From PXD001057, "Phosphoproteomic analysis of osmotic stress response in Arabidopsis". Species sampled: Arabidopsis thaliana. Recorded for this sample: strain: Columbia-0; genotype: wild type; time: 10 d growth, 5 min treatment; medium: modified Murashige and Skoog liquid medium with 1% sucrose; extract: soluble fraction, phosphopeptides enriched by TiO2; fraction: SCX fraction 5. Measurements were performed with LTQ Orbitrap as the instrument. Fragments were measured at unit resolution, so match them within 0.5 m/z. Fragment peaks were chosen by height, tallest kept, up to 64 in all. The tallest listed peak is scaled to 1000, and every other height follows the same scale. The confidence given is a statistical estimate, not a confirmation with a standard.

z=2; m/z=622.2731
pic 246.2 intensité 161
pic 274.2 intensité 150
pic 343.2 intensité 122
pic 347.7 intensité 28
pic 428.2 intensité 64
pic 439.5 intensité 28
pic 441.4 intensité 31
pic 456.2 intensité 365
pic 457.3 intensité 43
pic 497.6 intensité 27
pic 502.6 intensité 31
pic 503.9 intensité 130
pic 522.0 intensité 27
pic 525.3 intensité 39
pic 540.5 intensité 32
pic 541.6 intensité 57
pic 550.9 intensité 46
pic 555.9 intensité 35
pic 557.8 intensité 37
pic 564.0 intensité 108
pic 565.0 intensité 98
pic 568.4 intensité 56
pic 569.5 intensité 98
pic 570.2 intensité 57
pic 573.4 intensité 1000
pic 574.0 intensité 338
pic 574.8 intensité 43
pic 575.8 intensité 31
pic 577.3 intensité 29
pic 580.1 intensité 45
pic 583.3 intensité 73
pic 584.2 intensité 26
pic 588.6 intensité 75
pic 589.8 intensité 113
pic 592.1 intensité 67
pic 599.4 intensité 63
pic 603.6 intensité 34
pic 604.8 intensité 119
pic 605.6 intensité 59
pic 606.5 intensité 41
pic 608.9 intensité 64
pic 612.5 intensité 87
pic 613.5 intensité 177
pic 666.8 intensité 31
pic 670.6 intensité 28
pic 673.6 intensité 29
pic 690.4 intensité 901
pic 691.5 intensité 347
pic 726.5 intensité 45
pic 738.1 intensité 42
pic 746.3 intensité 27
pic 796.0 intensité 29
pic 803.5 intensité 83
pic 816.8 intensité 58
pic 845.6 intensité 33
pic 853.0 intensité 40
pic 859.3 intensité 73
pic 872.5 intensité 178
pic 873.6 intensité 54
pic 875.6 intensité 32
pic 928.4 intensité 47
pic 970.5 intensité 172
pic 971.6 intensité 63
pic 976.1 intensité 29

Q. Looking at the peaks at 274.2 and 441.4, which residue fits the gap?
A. With a residue mass of 167.0, serine (S) with phosphorylation matches the gap of 167.2.

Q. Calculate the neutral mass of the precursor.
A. With 1.00728 as the proton mass, (m/z − 1.00728) × 2 = 1242.532 Da.

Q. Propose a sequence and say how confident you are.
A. C[+57.0215]LS[+79.9663]LPSSNSAK
ID confidence: 0.99

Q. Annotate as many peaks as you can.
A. 573.4 (parent-H3PO4++), 690.4 (y7), 456.2 (b4-H3PO4), 691.5 (y7 isotope), 872.5 (y9-H3PO4), 613.5 (parent-H2O++), 970.5 (y9), 246.2 (a2), 274.2 (b2), 343.2 (b3-H3PO4), 803.5 (y8), 971.6 (y9 isotope), 873.6 (y9-H3PO4 isotope), 928.4 (b9-H3PO4), 457.3 (b4-H3PO4 isotope), 441.4 (b3)

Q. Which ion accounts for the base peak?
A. The peak at m/z 573.4 is the ion parent-H3PO4++, which here means the whole peptide after loss of phosphoric acid.

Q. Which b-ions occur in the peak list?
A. b2 and b3.